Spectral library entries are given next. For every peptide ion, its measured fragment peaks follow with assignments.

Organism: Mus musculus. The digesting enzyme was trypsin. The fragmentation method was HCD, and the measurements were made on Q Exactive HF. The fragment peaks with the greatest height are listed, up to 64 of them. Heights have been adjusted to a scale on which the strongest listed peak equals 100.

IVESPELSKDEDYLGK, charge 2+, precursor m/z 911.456
[
"129.102","53" [y1-18]
"130.086","20" [y1-17]
"136.075","35" [imm(Y)]
"147.113","36" [y1]
"167.081","15"
"169.133","12"
"175.119","30"
"185.164","100" [a2]
"186.123","7" [y2-18]
"197.127","6"
"199.071","7"
"199.107","12" [int PE-28]
"201.123","13" [int LS]
"204.134","60" [y2]
"213.086","7"
"213.159","76" [b2]
"223.141","13"
"226.116","11"
"227.103","27" [int PE]
"229.118","16" [int VE]
"249.159","14" [int YL-28]
"264.133","19"
"268.164","7"
"272.170","36"
"277.153","15" [int YL]
"314.137","10"
"317.216","23" [y3]
"340.186","7" [int PEL]
"342.130","38"
"342.203","27" [b3]
"363.199","6"
"413.163","17"
"427.220","6"
"429.230","13" [b4]
"480.280","14" [y4]
"697.345","37" [y12^2+]
"724.351","7" [y6]
"740.854","27" [y13^2+]
"756.379","7"
"756.893","7"
"796.388","24" [y14-18^2+]
"805.377","15" [y14^2+]
"839.372","19" [y7]
"851.377","7"
"852.431","13"
"871.410","15"
"893.404","11"
"924.465","6"
"967.467","13" [y8]
"987.452","6"
"995.523","7"
"1054.505","31" [y9]
"1088.525","12"
"1123.561","7"
"1167.580","11" [y10]
"1190.554","15"
"1194.602","6"
"1247.600","6"
"1296.608","7" [y11]
"1389.719","13"
"1390.732","47"
"1393.683","53" [y12]
"1480.708","13" [y13]
"1609.743","13" [y14]
]
Estimated probability: 0.99

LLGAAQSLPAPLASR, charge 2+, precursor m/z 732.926
[
"120.080","22"
"129.102","34"
"130.065","5"
"130.086","6"
"136.075","7"
"147.112","16"
"155.080","6"
"158.090","5" [y1-17]
"159.091","21"
"160.080","5"
"166.242","4"
"173.128","6" [int SL-28]
"175.118","34" [y1]
"183.148","5"
"199.179","37" [a2]
"200.102","10" [int AQ]
"201.123","5" [int SL]
"223.157","5"
"223.460","7"
"226.117","5"
"226.157","5"
"227.174","15" [b2]
"240.132","6"
"242.149","5" [int LGA]
"244.164","21"
"254.147","4"
"284.195","15" [b3]
"304.958","5"
"311.170","5"
"313.185","8" [int LGAA]
"355.234","7" [b4]
"398.273","5"
"423.233","7"
"543.324","5" [y5]
"652.306","6"
"678.343","7"
"679.327","4"
"694.390","5" [y7-17]
"707.780","5"
"711.413","100" [y7]
"713.396","6"
"723.357","4"
"824.494","10" [y8]
"911.526","36" [y9]
"944.500","4"
"1039.579","24" [y10]
"1110.615","16" [y11]
"1238.669","9" [y13]
"1239.694","5"
]
Estimated probability: 0.99

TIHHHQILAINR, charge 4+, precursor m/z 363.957
[
"120.080","51"
"129.102","63"
"130.086","12"
"136.076","6"
"147.112","21"
"157.072","5"
"157.133","7"
"158.092","21" [y1-17]
"166.060","17"
"175.118","97" [y1]
"183.113","6"
"185.164","27"
"187.143","44" [a2]
"196.069","5"
"199.180","5"
"209.139","16"
"213.159","5"
"223.154","4" [int IH-28]
"229.132","5"
"235.116","6"
"237.133","13"
"251.149","41" [int IH]
"254.124","5"
"255.107","15"
"257.620","5"
"270.624","16"
"272.134","46" [y2-17]
"272.171","15"
"275.123","14" [int HH]
"288.202","5"
"289.126","6"
"289.161","100" [y2]
"304.968","11"
"322.176","20"
"326.830","5"
"342.244","5"
"343.232","14"
"346.221","7"
"352.196","8" [b3]
"377.177","12"
"377.688","68" [b6^2+]
"394.171","6"
"400.260","13"
"402.243","40" [y3]
"420.233","32"
"426.281","5"
"428.259","4"
"434.229","30" [b7^2+]
"471.328","6"
"473.282","32" [y4]
"489.257","5" [b4]
"490.273","14"
"497.312","17"
"514.336","5"
"540.241","7" [int HHHQ]
"546.350","7"
"570.402","4"
"573.350","5"
"574.355","7"
"589.341","13"
"598.317","6" [a5]
"613.397","6"
"626.311","15" [b5]
"754.369","16" [b6]
]
Estimated probability: 0.99

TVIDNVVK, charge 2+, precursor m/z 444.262
[
"128.107","11"
"129.102","20" [y1-18]
"130.086","4" [y1-17]
"133.061","3"
"136.075","13"
"141.101","4"
"143.118","5"
"147.113","10" [y1]
"155.118","4"
"157.097","14"
"158.091","5"
"159.091","11"
"159.113","3"
"165.054","10"
"167.081","3"
"169.097","4"
"173.128","100" [a2]
"175.119","21"
"182.080","9"
"183.113","3" [b2-18]
"185.056","3"
"185.091","10"
"185.165","3"
"186.123","5"
"201.123","16" [b2]
"212.103","2"
"214.118","5"
"218.150","4"
"229.116","4"
"230.077","11"
"243.133","3"
"244.091","3"
"246.155","4"
"246.181","11" [y2]
"254.114","5"
"257.161","3"
"258.144","5"
"274.187","12"
"288.202","7"
"298.141","3"
"304.963","3"
"329.146","10" [int DNV]
"343.160","22" [int IDN]
"359.027","6"
"359.239","5"
"397.209","3"
"403.229","5"
"414.235","12"
"428.212","4" [int DNVV]
"442.226","12" [int VIDN]
"456.292","6"
"459.291","8" [y4]
"484.214","4"
"516.313","13"
"541.298","3"
"545.316","4"
"574.317","11" [y5]
"615.383","9"
"616.378","3"
"619.289","3"
"686.435","3"
"687.402","30" [y6]
"702.412","20"
"828.432","3"
]
Estimated probability: 0.99

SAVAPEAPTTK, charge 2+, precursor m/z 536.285
[
"120.082","8"
"129.102","70" [y1-18]
"130.086","47" [y1-17]
"131.081","43" [a2]
"143.118","11" [int AV-28]
"147.113","80" [y1]
"159.076","73" [b2]
"167.055","7"
"169.097","8" [int AP]
"171.112","14" [int AV]
"175.119","11"
"199.108","11" [int PT]
"213.123","37"
"222.319","9"
"227.102","15" [int PE]
"230.150","4" [a3]
"231.114","7"
"239.095","3"
"240.135","8" [b3-18]
"242.186","6"
"246.181","9"
"248.160","14" [y2]
"249.123","37"
"258.144","86" [b3]
"259.108","15"
"260.196","56"
"261.160","4"
"277.118","81"
"282.146","4"
"298.138","18" [int APE]
"299.061","36"
"305.160","3"
"322.186","38"
"329.182","9" [b4]
"349.211","3" [y3]
"359.195","3"
"369.179","4" [int APEA]
"372.199","64" [y7^2+]
"390.204","3"
"407.266","11"
"415.039","8"
"428.251","13" [y4-18]
"446.259","63" [y4]
"450.267","15"
"499.290","4" [y5-18]
"517.297","44" [y5]
"518.296","55"
"597.292","3"
"646.335","18" [y6]
"654.361","10"
"725.408","4"
"737.360","4"
"743.391","100" [y7]
"745.408","6"
"748.396","3"
"753.432","3"
"755.362","6"
"798.412","15"
"814.428","39" [y8]
"826.401","32"
"827.416","8"
"897.472","14"
"913.507","6"
"925.467","12" [b10]
]
Estimated probability: 0.99

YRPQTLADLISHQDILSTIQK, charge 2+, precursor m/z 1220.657
[
"129.101","7" [y1-18]
"135.622","9"
"135.678","10"
"222.199","16"
"239.149","6"
"240.133","6"
"242.148","8" [int IQ]
"257.159","21" [y2-18]
"258.143","34" [y2-17]
"275.171","34" [y2]
"303.143","49" [b2-17]
"304.966","6"
"320.171","40" [b2]
"388.253","27" [y3]
"489.300","29" [y4]
"576.330","59" [y5]
"581.260","6"
"689.419","37" [y6]
"690.411","6"
"759.402","6" [b6]
"762.392","19" [b13^2+]
"802.497","33" [y7]
"819.912","58" [b14^2+]
"830.449","13" [b7]
"862.450","16"
"876.455","54" [b15^2+]
"917.520","22" [y8]
"932.994","40" [b16^2+]
"945.472","100" [b8]
"967.503","21" [b17-18^2+]
"976.506","8" [b17^2+]
"1009.023","45"
"1018.030","32" [b18-18^2+]
"1027.018","7" [b18^2+]
"1027.541","12"
"1045.572","14" [y9]
"1058.550","20" [b9]
"1061.067","7" [y19^2+]
"1069.572","6"
"1074.560","16" [b19-18^2+]
"1075.080","23" [b19-17^2+]
"1083.576","15" [b19^2+]
"1143.638","16" [a10]
"1147.615","28" [b20^2+]
"1148.093","20"
"1171.639","52" [b10]
"1182.637","13" [y10]
"1198.630","6"
"1211.645","20" [precursor-18^2+]
"1212.151","40" [precursor-17^2+]
"1212.634","32"
"1258.677","24" [b11]
"1269.678","29" [y11]
"1270.648","14"
"1395.732","27" [b12]
"1495.824","30" [y13]
"1523.770","13" [b13]
"1638.813","58" [b14]
"1751.900","16" [b15]
"1752.876","13"
"1864.965","26" [b16]
"1933.978","6" [b17-18]
"1951.999","7" [b17]
"2121.137","14" [y19]
]
Estimated probability: 0.99